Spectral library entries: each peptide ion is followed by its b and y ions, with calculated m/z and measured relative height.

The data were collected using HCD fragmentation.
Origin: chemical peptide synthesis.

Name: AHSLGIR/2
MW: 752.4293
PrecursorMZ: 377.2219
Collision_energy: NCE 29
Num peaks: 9
175.12 190 y(1)
209.10 579 b(2)
296.14 50 b(3)
341.70 250 y(6)^2+
345.22 90 y(3)
458.31 190 y(4)
466.24 20 b(5)
545.34 999 y(5)
682.40 20 y(6)

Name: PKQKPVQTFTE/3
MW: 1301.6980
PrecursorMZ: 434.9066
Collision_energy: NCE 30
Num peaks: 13
148.06 999 y(1)
226.15 180 b(2)
249.11 240 y(2)
354.21 100 b(3)
403.75 120 b(7)^2+
454.27 390 b(8)^2+
482.31 70 b(4)
527.81 260 b(9)^2+
578.33 210 b(10)^2+
603.33 30 y(10)^2+
678.43 30 b(6)
806.49 60 b(7)
907.54 40 b(8)

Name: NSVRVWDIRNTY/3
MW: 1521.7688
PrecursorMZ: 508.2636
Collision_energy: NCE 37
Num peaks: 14
182.08 280 y(1)
202.08 80 b(2)
283.13 60 y(2)
553.27 260 y(4)
556.32 50 b(5)
563.81 50 b(9)^2+
611.82 180 y(9)^2+
661.35 300 y(10)^2+
666.36 999 y(5)
704.87 450 y(11)^2+
781.38 500 y(6)
857.43 150 b(7)
967.46 90 y(7)
1066.53 110 y(8)

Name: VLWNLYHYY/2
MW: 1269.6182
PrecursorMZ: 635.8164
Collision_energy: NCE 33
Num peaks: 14
182.08 91 y(1)
213.16 404 b(2)
345.14 212 y(2)
399.24 50 b(3)
482.20 999 y(3)
513.28 61 b(4)
529.74 71 y(7)^2+
626.37 50 b(5)
645.27 414 y(4)
758.35 313 y(5)
872.39 636 y(6)
926.49 30 b(7)
1058.47 807 y(7)
1171.56 101 y(8)

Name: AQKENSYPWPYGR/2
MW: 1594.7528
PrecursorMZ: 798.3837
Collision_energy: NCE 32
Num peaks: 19
175.12 100 y(1)
200.10 180 b(2)
232.14 90 y(2)
328.20 40 b(3)
395.20 20 y(3)
457.24 110 b(4)
492.26 509 y(4)
571.28 20 b(5)
658.32 10 b(6)
678.34 100 y(5)
698.84 240 y(11)^2+
775.39 999 y(6)
821.38 60 b(7)
938.45 230 y(7)
1025.48 260 y(8)
1104.51 20 b(9)
1139.53 430 y(9)
1268.57 509 y(10)
1396.66 240 y(11)

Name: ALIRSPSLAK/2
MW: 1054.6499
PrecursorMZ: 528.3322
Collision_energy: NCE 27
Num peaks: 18
147.11 519 y(1)
185.13 80 b(2)
218.15 420 y(2)
331.23 60 y(3)
363.22 30 b(7)^2+
419.76 80 b(8)^2+
436.27 60 y(8)^2+
454.31 60 b(4)
455.28 30 b(9)^2+
492.81 50 y(9)^2+
515.32 40 y(5)
541.35 40 b(5)
602.35 70 y(6)
725.43 290 b(7)
758.45 50 y(7)
838.51 739 b(8)
871.54 120 y(8)
909.55 999 b(9)

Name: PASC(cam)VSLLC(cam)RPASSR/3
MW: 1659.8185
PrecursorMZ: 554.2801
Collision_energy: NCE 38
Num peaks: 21
169.10 440 b(2)
175.12 250 y(1)
256.13 230 b(3)
262.15 40 y(2)
337.19 30 y(6)^2+
349.18 20 y(3)
416.16 100 b(4)
417.21 40 y(7)^2+
420.22 20 y(4)
473.75 70 y(8)^2+
517.27 350 y(5)
530.29 110 y(9)^2+
573.81 420 y(10)^2+
623.34 320 y(11)^2+
673.37 10 y(6)
703.36 270 y(12)^2+
746.87 999 y(13)^2+
782.39 859 y(14)^2+
833.40 10 y(7)
946.49 20 y(8)
1146.60 10 y(10)

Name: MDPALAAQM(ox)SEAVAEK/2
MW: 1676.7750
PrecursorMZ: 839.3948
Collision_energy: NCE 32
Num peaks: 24
147.11 250 y(1)
247.07 270 b(2)
276.16 240 y(2)
344.13 270 b(3)
347.19 759 y(3)
415.16 579 b(4)
446.26 210 y(4)
517.30 310 y(5)
528.25 529 b(5)
599.29 440 b(6)
632.32 80 y(12)^2+
646.34 100 y(6)
670.32 180 b(7)
716.36 609 y(14)^2+
733.37 310 y(7)
798.38 70 b(8)
880.41 330 y(8)
1008.47 350 y(9)
1079.50 729 y(10)
1150.54 999 y(11)
1263.62 290 y(12)
1334.66 70 y(13)
1402.63 50 b(14)
1431.71 40 y(14)

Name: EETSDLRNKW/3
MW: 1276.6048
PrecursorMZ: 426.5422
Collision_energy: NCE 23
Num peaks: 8
205.10 40 y(1)
259.09 20 b(2)
358.71 350 y(5)^2+
416.23 140 y(6)^2+
459.74 549 y(7)^2+
510.27 999 y(8)^2+
574.79 40 y(9)^2+
831.45 10 y(6)

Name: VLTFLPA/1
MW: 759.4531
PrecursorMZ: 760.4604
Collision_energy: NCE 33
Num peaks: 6
187.11 999 y(2)
213.16 529 b(2)
300.19 210 y(3)
314.21 629 b(3)
461.28 669 b(4)
574.36 210 b(5)

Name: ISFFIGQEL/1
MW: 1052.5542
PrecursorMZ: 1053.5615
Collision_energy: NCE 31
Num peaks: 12
132.10 118 y(1)
201.12 88 b(2)
348.19 705 b(3)
389.20 73 y(3)
446.22 191 y(4)
495.26 999 b(4)
559.31 162 y(5)
608.34 162 b(5)
665.37 59 b(6)
706.38 73 y(6)
793.42 59 b(7)
922.47 59 b(8)

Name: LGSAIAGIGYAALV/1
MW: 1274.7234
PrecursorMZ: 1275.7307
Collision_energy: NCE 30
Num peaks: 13
231.17 86 y(2)
258.14 86 b(3)
329.18 494 b(4)
373.24 54 y(4)
442.27 290 b(5)
513.30 344 b(6)
570.32 999 b(7)
683.41 387 b(8)
740.43 279 b(9)
763.43 97 y(8)
903.49 226 b(10)
974.53 247 b(11)
1045.57 279 b(12)

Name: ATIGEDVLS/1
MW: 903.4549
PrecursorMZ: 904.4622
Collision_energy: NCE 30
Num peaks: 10
173.09 188 b(2)
219.13 94 y(2)
286.18 118 b(3)
318.20 35 y(3)
343.20 294 b(4)
472.24 176 b(5)
587.27 999 b(6)
686.34 470 b(7)
732.38 71 y(7)
799.42 82 b(8)

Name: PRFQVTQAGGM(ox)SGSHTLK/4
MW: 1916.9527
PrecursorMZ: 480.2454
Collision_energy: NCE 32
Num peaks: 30
147.11 320 y(1)
254.16 120 b(2)
260.20 110 y(2)
265.15 450 b(4)^2+
293.17 20 y(5)^2+
314.68 130 b(5)^2+
354.51 10 y(11)^3+
361.24 150 y(3)
365.20 250 y(7)^2+
397.19 20 y(12)^3+
401.23 50 b(3)
429.24 70 b(7)^2+
438.72 110 y(8)^2+
464.75 30 b(8)^2+
467.23 150 y(9)^2+
493.26 20 b(9)^2+
495.74 410 y(10)^2+
498.30 90 y(4)
529.29 999 b(4)
531.26 330 y(11)^2+
585.34 100 y(5)
628.36 519 b(5)
642.36 250 y(6)
645.81 30 y(13)^2+
729.39 629 y(7)
857.46 80 b(7)
876.42 20 y(8)
933.45 20 y(9)
990.47 140 y(10)
1061.50 60 y(11)